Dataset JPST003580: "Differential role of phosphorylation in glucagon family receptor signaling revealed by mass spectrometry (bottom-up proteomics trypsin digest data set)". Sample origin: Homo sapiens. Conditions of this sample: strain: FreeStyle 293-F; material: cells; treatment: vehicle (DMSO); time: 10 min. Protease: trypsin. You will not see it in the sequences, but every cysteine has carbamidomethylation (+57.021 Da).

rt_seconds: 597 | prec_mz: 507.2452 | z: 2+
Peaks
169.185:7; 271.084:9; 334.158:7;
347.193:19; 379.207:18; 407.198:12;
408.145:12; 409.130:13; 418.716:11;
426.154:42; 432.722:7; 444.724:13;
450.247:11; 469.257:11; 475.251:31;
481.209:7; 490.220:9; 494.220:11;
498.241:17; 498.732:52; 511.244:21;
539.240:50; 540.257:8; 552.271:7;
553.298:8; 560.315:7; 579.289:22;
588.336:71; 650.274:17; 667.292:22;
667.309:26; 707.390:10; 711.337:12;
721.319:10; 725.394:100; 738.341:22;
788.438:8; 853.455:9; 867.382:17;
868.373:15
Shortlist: {"CQHLQAEK": "firm"}
Modifications: only the fixed ones
Theoretical neutral mass: 1012.4760 Da
Matched intensity: 76%
Backbone bonds with an ion: 7 of 7
Species: Homo sapiens
Neutral mass: 1012.476 Da
Fragment matches: [(347.193, "y(3)"), (475.251, "y(4)"), (588.336, "y(5)"), (725.394, "y(6)"), (853.455, "y(7)"), (426.154, "b(3)"), (539.240, "b(4)"), (667.292, "b(5)"), (334.158, "b(5)^2+"), (738.341, "b(6)"), (867.382, "b(7)"), (707.390, "y(6)-H2O"), (418.716, "y(7)-NH3^2+"), (271.084, "b(2)-H2O"), (408.145, "b(3)-H2O"), (409.130, "b(3)-NH3"), (650.274, "b(5)-NH3"), (721.319, "b(6)-NH3"), (511.244, "a(4)"), (498.241, "p-H2O^2+"), (498.732, "p-NH3^2+"), (379.207, "int QHL"), (450.247, "int HLQA")]